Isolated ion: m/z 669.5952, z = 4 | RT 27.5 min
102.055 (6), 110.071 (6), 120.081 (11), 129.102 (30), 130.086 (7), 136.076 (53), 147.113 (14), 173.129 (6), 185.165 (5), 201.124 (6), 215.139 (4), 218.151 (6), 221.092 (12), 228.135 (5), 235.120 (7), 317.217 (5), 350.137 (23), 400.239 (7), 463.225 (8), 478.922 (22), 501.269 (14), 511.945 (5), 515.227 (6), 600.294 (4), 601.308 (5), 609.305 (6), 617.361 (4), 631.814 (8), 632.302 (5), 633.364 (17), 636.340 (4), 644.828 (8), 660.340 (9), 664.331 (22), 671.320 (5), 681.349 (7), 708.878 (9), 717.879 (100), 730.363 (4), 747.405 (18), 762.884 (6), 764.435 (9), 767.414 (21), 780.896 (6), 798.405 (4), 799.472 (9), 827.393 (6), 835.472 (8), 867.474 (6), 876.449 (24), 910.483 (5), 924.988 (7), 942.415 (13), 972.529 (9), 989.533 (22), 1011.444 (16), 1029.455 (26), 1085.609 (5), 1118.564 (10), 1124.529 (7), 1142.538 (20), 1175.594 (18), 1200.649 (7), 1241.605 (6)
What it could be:
#1 KGDSIYYDSIVPHDLHAFGKDVAK | 0.99
Share of listed intensity explained: 68%
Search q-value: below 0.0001
Organism: Methanococcus maripaludis
Explained peaks: 110.07 [imm H] | 120.08 [imm F] | 129.10 [y1-H2O] | 130.09 [y1-NH3] | 136.08 [imm Y] | 147.11 [y1] | 201.12 [y2-NH3] | 218.15 [y2] | 235.12 [int(PH)] | 317.22 [y3] | 478.92 [y13 3+] | 501.27 [b5] | 511.95 [y14 3+] | 515.23 [b9 2+] | 600.29 [int(PHDLH)] | 617.36 [y6] | 636.34 [a6] | 660.34 [y12-H2O 2+] | 664.33 [b6] | 708.88 [y13-H2O 2+] | 717.88 [y13 2+] | 747.41 [y7-NH3] | 764.44 [y7] | 767.41 [y14 2+] | 827.39 [b7] | 835.47 [y8] | 867.47 [y16 2+] | 924.99 [y17 2+] | 942.42 [b8] | 972.53 [y9] | 1011.44 [b9-H2O] | 1029.46 [b9] | 1085.61 [y10] | 1124.53 [b10-H2O] | 1142.54 [b10] | 1200.65 [y11] | 1241.61 [b11]

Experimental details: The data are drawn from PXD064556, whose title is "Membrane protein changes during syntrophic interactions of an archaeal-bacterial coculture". The study's record names Nitratidesulfovibrio vulgaris str. Hildenborough and Methanococcus maripaludis S2. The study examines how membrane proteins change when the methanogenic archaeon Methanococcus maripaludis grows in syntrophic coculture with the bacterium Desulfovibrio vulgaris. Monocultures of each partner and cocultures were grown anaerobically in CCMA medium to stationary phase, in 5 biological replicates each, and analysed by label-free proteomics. Conditions of this sample: treatment: monoculture; material: whole cells; medium: CCMA medium, anaerobic, 37 °C; time: stationary phase. The digesting enzyme was trypsin. For these measurements the instrument was Orbitrap Exploris 480 and fragmentation was done by HCD.